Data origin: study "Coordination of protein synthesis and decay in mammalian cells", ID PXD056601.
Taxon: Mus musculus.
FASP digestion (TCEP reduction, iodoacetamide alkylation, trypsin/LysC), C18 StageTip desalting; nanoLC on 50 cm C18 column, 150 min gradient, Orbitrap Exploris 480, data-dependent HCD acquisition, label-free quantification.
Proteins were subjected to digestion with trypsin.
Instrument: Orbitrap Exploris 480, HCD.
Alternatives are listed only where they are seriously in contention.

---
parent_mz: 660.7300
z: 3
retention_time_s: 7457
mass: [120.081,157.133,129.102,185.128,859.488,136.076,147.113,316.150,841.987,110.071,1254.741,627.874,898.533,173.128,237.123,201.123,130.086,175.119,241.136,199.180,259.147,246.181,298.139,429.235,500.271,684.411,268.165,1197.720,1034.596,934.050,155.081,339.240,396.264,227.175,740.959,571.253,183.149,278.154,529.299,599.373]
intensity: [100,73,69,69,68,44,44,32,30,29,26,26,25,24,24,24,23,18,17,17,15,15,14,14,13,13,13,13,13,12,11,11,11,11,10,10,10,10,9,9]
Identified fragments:
y(1): 147.113
y(2): 246.181
y(9): 859.488
y(12): 1197.720
y(13): 1254.741
y(13)^2+: 627.874
y(14)^2+: 684.411
y(15)^2+: 740.959
y(17)^2+: 841.987
y(18)^2+: 898.533
y(19)^2+: 934.050
b(2): 185.128
b(5): 500.271
y(1)-18: 129.102
y(1)-17: 130.086
a(2): 157.133
internal GP: 155.081
internal LS-28: 173.128
internal LL-28: 199.180
internal LS: 201.123
internal LL: 227.175
internal LGP: 268.165
internal LSD-18: 298.139
internal LSD: 316.150
internal PLK: 339.240
internal LSDL: 429.235
Possible peptides: {"LALSDLLGPLKPSSSLAAVK": "very strong, 99%"}
Mods: none
Mass error: +0.8 ppm
Share of listed intensity explained: 69%
Backbone bonds with an ion: 10 of 19
Protein match: U3 small nucleolar RNA-associated protein 14 homolog A (Utp14a, Q640M1)
Species: Mus musculus
Measured neutral mass: 1979.168 Da
Order not fixed by the main ion series: S4-D5, P9-K11, P12-A18